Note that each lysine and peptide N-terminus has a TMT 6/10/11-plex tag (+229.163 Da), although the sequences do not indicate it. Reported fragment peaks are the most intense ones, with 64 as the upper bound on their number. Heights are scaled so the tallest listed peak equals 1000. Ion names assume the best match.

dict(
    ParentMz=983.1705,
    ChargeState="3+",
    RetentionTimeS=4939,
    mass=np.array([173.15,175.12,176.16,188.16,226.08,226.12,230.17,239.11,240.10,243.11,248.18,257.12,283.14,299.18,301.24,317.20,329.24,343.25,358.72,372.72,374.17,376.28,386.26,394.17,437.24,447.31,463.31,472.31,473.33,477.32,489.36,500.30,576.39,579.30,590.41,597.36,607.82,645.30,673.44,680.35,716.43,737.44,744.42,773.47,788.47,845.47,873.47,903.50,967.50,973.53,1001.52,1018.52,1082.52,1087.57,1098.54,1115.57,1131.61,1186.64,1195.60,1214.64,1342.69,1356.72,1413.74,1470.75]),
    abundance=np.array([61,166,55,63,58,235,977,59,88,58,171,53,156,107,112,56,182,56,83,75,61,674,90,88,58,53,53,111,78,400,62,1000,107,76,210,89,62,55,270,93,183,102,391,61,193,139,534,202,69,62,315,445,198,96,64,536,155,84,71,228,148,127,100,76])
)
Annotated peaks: 376.28 (y1 +K); 477.32 (y2 +T); 590.41 (y3 +L); 737.44 (y4 +M[Oxidation]); 967.50 (y6 +DD); 1082.52 (y7 +D); 1195.60 (y8 +I); 329.24 (b1 +V); 386.26 (b2 +G); 500.30 (b3 +N); 597.36 (b4 +P); 744.42 (b5 +F); 873.47 (b6 +E); 1001.52 (b7 +Q); 1115.57 (b8 +N); 1214.64 (b9 +V); 1342.69 (b10 +Q); 1470.75 (b11 +Q); 673.44 (y4-CH4SO); 788.47 (y5-CH4SO); 903.50 (y6-CH4SO); 1018.52 (y7-CH4SO); 1131.61 (y8-CH4SO); 1356.72 (y10-CH4SO); 1413.74 (y11-CH4SO); 1098.54 (b8-NH3); 301.24 (a1); 472.31 (a3); 716.43 (a5); 845.47 (a6); 973.53 (a7); 1087.57 (a8); 1186.64 (a9); 226.12 (internal-PQ); 243.11 (internal-QN); 257.12 (internal-QQ); 283.14 (internal-QGP); 374.17 (internal-PFE); 230.17 (intact tag)
Possible peptides:
#1 VGNPFEQNVQQGPQIDDDM[Oxidation]LTK - 99%
Modified residues: oxidation on M19
Calculated monoisotopic mass: 2946.4799 Da
Mass error: +3.3 ppm
Backbone bonds with an ion: 18 of 21
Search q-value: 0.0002
Observed mass: 2946.490 Da

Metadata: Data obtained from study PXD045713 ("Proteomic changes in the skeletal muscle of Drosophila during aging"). This one is from Drosophila melanogaster. Sample details: run type: fraction series; strain: w1118; material: thorax (skeletal muscle), male; mixed conditions: age 1 week and 8 weeks; fraction: 15. The digestion used trypsin. Instrument: Orbitrap Fusion; fragmentation: HCD.